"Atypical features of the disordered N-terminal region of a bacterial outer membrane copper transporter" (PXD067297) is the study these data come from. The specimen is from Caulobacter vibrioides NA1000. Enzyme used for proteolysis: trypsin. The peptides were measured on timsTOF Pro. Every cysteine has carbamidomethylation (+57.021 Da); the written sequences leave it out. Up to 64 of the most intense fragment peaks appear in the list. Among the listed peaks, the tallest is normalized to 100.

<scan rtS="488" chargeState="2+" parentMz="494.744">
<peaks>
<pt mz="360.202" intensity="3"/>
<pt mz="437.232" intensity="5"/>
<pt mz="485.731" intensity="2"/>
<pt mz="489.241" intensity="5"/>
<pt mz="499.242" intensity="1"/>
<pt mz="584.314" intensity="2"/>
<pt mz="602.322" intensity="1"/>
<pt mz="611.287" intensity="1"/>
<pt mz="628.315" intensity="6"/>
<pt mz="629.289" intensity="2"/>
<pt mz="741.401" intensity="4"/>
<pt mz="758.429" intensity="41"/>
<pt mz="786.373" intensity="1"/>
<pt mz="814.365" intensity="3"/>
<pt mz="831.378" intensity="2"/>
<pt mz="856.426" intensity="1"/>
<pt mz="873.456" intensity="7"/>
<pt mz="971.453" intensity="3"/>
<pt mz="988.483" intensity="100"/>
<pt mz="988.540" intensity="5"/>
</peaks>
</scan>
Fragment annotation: 360.202 -> y_3, 437.232 -> y_7 2+, 489.241 -> y_4, 611.287 -> b_5-H2O, 628.315 -> y_5-NH3, 629.289 -> b_5, 741.401 -> y_6-NH3, 758.429 -> y_6, 786.373 -> a_7, 814.365 -> b_7, 856.426 -> y_7-NH3, 873.456 -> y_7, 988.483 -> precursor
Best match: DDIREGQR 99%
Monoisotopic mass: 987.4734 Da | Share of listed intensity explained: 92% | Backbone bonds with an ion: 5 of 7 | Observed mass: 987.473 Da | Order taken from the database: I3-R4, G6-Q7